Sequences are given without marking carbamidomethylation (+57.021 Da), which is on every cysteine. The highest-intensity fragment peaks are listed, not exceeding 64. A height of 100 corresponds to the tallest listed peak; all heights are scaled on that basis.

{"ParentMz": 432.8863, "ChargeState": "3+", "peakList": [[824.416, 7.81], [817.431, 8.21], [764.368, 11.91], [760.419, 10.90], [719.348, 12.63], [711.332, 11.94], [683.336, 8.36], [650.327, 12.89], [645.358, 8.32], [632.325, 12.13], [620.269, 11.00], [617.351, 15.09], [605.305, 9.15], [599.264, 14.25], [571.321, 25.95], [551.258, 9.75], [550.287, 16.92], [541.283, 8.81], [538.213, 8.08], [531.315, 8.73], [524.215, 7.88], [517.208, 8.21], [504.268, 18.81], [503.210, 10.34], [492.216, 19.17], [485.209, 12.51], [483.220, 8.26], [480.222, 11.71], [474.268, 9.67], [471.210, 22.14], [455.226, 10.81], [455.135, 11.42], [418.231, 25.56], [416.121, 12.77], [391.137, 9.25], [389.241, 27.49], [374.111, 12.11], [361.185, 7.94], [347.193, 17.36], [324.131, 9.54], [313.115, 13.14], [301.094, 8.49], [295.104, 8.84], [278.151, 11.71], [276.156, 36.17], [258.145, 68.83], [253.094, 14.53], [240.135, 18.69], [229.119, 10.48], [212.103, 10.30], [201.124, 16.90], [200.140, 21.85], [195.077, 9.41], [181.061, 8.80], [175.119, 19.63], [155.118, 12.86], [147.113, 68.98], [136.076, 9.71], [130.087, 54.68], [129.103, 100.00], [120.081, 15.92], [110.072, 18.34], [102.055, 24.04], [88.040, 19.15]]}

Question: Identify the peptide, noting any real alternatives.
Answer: KLT(ph)NIIEEEK
Assignment confidence: 0.99

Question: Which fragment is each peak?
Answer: y1+ (147.113) | y2+ (276.156) | y6+ (760.419) | b3++ (212.103) | b5+ (650.327) | y1-H2O+ (129.103) | y1-NH3+ (130.087) | y2-H2O+ (258.145) | y4-NH3+ (517.208) | b5-H2O+ (632.325) | immonium E (102.055)

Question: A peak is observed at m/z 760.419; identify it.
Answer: m/z 760.419 is due to y6+, that is, the last 6 residues (IIEEEK), charge 1+.

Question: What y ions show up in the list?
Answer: y1, y2 and y6.

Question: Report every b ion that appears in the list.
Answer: b3 and b5.

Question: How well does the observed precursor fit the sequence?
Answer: m/z calculated: 432.8864. Resulting error: -0.3 ppm.